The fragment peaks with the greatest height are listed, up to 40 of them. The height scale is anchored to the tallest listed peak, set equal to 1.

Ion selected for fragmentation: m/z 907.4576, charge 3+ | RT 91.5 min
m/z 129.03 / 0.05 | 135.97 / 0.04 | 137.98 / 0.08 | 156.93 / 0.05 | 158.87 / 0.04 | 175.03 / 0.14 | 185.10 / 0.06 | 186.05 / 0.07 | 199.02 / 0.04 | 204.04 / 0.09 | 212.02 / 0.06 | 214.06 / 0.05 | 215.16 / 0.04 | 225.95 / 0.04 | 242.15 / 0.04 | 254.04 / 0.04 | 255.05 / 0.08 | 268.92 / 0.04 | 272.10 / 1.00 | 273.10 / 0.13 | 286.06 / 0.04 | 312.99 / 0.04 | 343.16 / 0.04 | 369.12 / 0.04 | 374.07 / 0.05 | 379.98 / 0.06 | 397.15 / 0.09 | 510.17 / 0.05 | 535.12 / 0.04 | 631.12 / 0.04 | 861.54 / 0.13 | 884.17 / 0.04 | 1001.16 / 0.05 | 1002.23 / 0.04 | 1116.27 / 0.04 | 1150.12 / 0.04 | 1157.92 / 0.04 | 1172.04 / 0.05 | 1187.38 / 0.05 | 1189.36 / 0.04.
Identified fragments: y1 +R = 175.03; y3 +AQ = 374.07; y5 +QE = 631.12; y11 = 1187.38; y16(2+) = 861.54; y21(2+) = 1116.27; b2 +TG = 158.87; y1-H2O = 156.93; y2-NH3 = 286.06
Top candidate: TGTTQPN(+0.98)GQIPQATHSVSAVLQEAQR (likely, 75%); alternatively TGTTQ(+0.98)PNGQIPQATHSVSAVLQEAQR (unlikely, 5%); alternatively TGTTQPNGQ(+0.98)IPQATHSVSAVLQEAQR (unlikely, 5%); alternatively something else (unlikely, 15%)
From protein: Amyloid beta A4 precursor protein-binding family B member 1-interacting protein (APBB1IP, Q7Z5R6)
Position in protein: 460-485
Measured neutral mass: 2719.351 Da

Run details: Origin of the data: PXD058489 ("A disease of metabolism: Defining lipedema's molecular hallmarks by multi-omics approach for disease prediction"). Taxonomy: Homo sapiens. Peptides were produced with trypsin as the protease. Recorded on Orbitrap Fusion Lumos. Fragment tolerance: 0.5 m/z.